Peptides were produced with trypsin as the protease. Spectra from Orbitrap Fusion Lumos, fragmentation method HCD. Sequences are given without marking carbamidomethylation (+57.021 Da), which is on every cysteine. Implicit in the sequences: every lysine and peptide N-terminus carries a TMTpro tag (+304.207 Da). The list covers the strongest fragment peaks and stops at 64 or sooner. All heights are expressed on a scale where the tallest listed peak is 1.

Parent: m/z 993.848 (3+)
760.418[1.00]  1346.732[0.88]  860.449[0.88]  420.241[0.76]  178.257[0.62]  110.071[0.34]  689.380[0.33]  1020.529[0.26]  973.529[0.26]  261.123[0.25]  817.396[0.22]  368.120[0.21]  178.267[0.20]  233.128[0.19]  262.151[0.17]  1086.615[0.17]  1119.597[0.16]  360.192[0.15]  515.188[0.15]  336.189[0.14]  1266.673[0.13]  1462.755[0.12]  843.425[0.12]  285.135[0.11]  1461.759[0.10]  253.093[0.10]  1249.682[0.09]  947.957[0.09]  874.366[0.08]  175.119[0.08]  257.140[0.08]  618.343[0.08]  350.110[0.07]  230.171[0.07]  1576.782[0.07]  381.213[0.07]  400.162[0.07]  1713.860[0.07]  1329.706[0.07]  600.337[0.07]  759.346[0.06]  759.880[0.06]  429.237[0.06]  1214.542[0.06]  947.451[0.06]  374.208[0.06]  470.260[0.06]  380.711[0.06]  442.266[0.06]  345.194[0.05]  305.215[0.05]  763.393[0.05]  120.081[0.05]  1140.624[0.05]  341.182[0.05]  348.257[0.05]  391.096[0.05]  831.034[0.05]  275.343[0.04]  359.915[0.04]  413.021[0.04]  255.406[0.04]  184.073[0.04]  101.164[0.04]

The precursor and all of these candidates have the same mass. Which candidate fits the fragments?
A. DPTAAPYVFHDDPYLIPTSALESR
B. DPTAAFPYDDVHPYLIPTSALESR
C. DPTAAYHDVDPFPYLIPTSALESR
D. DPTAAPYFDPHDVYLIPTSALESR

DPTAAPYVFHDDPYLIPTSALESR, choice A.

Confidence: highly likely, 90%
Assignments: {"175.119": "y1", "262.151": "y2", "763.393": "y7", "860.449": "y8", "973.529": "y9", "1086.615": "y10", "1249.682": "y11", "1346.732": "y12", "1461.759": "y13", "1576.782": "y14", "1713.860": "y15", "420.241": "b1", "618.343": "b3", "689.380": "b4", "760.418": "b5", "1020.529": "b7", "1119.597": "b8", "1266.673": "b9", "759.880": "b11²⁺", "817.396": "b12²⁺", "947.451": "b14²⁺", "843.425": "y8-NH3", "1329.706": "y12-NH3", "600.337": "b3-H2O", "233.128": "int(PY-CO)", "253.093": "int(HD)", "257.140": "int(FH-CO)", "261.123": "int(PY)", "285.135": "int(FH)", "341.182": "int(PTAA)", "360.192": "int(PYV)", "368.120": "int(HDD)", "374.208": "int(PYL)", "400.162": "int(FHD)", "470.260": "int(PTSAL)", "515.188": "int(FHDD)", "759.346": "int(PYVFHD)", "110.071": "immonium H", "120.081": "immonium F", "305.215": "whole tag", "947.957": "b14²⁺ iso1", "1462.755": "y13 iso1"}